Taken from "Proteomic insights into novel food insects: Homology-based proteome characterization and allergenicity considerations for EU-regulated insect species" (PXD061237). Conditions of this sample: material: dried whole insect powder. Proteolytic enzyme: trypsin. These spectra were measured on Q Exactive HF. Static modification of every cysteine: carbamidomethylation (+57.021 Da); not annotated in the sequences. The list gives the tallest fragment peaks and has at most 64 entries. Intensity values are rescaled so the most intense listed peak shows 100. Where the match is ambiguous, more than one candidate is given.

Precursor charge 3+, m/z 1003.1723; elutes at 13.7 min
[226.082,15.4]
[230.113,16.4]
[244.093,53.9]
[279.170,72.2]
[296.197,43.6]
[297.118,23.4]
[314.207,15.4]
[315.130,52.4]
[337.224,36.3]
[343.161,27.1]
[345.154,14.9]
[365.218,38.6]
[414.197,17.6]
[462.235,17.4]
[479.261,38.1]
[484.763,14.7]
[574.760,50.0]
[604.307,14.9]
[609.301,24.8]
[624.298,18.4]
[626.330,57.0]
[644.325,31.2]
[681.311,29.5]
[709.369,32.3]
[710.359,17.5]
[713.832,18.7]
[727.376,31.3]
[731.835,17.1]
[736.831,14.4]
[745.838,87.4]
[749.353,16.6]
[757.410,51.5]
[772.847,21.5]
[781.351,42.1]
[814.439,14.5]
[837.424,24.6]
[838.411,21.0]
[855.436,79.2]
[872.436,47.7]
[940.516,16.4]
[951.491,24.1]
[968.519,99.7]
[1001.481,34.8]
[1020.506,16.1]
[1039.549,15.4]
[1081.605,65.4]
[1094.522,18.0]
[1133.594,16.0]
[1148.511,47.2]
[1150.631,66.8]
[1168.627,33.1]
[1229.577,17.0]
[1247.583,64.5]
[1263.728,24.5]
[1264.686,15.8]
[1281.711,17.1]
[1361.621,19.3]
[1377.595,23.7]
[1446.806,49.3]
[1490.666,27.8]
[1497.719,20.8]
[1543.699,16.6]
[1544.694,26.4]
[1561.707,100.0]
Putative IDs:
1) LASDKELDEM[Oxidation]VNEAPGPINFTQLLSLF: 90%
Mods: oxidation on M10
Formula: C134H211N31O45S
Error: +1.8 ppm
Share of listed intensity explained: 59%
Cleavages seen: 10 of 26
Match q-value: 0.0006
Observed mass: 3006.495 Da
Peak annotations:
y2 279.170
y13 1446.806
b6 644.325
b7 757.410
b8 872.436
b9 1001.481
b10 1148.511
b10(2+) 574.760
b11 1247.583
b11(2+) 624.298
b12 1361.621
b12(2+) 681.311
b13 1490.666
b13(2+) 745.838
b14 1561.707
b14(2+) 781.351
b11-H2O 1229.577
b13-H2O(2+) 736.831
b14-H2O 1543.699
b14-NH3(2+) 772.847
int. NE-H2O 226.082
int. TQ 230.113
int. NE 244.093
int. LLS-H2O 296.197
int. NEA-H2O 297.118
int. LLS 314.207
int. NEA 315.130
int. VNE 343.161
int. PGPI 365.218
int. VNEA 414.197
int. PGPIN 479.261
int. PGPINF 626.330
b14-H2O M+1 1544.694